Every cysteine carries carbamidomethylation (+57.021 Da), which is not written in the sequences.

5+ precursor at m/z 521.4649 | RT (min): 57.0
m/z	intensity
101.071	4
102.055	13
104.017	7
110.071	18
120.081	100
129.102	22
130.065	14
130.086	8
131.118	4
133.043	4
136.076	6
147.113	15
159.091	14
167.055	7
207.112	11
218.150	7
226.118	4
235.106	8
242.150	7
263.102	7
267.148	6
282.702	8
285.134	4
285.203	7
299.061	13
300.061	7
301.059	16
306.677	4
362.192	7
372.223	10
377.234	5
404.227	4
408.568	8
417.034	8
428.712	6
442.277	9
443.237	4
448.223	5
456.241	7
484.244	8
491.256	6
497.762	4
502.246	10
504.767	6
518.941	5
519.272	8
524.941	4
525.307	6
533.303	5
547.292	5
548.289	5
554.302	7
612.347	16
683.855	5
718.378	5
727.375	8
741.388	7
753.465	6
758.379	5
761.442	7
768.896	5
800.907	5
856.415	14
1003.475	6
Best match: RKPPIDKTEWDSFFDESGHLAK (prob. 99%)
Elemental formula: C118H175N31O36
Calculated mass: 2602.2816 Da
Matched intensity: 56%
Backbone bonds with an ion: 10 of 21
From protein: TBC1 domain family member 21 (TBC1D21, Q8IYX1)
Protein positions: 23-44
Precursor neutral mass: 2602.288 Da
Order taken from the database: R1-K2, P3-E9, W10-D11, S17-L20
Annotation: [(120.081, "immonium F"), (129.102, "y1-H2O+"), (110.071, "immonium H"), (612.347, "y6+"), (147.113, "y1+"), (856.415, "y8+"), (159.091, "immonium W"), (102.055, "immonium E"), (207.112, "internal-SF-CO"), (502.246, "y9++"), (130.086, "y1-NH3+"), (727.375, "b12++"), (235.106, "internal-SF"), (741.388, "y7+"), (362.192, "y7-H2O++"), (285.203, "b2+"), (456.241, "b11+++"), (218.150, "y2+"), (263.102, "internal-FD"), (1003.475, "y9+"), (428.712, "y8++"), (533.303, "b9++"), (800.907, "b13++"), (683.855, "b11++"), (306.677, "y6++")]

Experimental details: Species: Homo sapiens. Experimental condition: material: ejaculated spermatozoa. Digestion was done with trypsin. Note that fragmentation was by HCD.